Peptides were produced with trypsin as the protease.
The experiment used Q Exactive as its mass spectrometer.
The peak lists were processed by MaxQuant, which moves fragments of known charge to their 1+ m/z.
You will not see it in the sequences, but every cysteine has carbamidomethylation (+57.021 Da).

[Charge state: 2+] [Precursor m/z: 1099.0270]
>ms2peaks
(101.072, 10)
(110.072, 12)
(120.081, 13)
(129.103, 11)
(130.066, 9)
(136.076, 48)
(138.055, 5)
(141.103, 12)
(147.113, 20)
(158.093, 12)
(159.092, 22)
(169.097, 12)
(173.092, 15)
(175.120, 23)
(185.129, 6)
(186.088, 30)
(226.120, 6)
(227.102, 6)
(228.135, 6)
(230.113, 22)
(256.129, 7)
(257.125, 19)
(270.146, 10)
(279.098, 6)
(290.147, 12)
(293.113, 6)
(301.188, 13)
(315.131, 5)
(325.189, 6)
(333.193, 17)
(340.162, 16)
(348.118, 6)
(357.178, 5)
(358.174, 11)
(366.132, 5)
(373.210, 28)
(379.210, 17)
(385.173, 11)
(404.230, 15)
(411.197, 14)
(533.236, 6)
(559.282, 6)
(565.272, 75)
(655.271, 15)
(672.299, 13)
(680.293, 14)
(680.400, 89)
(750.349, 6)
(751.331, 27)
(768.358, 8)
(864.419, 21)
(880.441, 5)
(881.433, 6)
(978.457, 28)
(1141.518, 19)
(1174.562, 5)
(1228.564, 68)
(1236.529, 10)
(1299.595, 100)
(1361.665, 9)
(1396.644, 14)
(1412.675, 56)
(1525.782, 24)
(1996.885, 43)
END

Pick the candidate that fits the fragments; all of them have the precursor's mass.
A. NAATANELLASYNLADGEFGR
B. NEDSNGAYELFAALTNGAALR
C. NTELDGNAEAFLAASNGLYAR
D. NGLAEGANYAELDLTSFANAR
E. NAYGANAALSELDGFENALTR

A
Counting the matched b and y ions gives 16 for A, 1 for B, 1 for C, 1 for D and 2 for E.

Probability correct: 99%
Peak assignments: {"1299.595": "y12", "565.272": "y5", "1228.564": "y11", "1412.675": "y13", "136.076": "immonium Y", "186.088": "b2", "978.457": "y9", "751.331": "y7", "1525.782": "y14", "175.120": "y1", "864.419": "y8", "257.125": "b3", "1141.518": "y10", "379.210": "y3", "340.162": "b4-H2O", "655.271": "b7-NH3", "173.092": "int(AT)", "411.197": "b5-H2O", "680.293": "y6", "672.299": "b7", "120.081": "immonium F", "158.093": "a2", "358.174": "b4", "768.358": "b8-NH3", "185.129": "int(LA)", "228.135": "int(NL)", "881.433": "b9-NH3", "880.441": "b9-H2O", "315.131": "int(ANE)", "357.178": "int(NEL)"}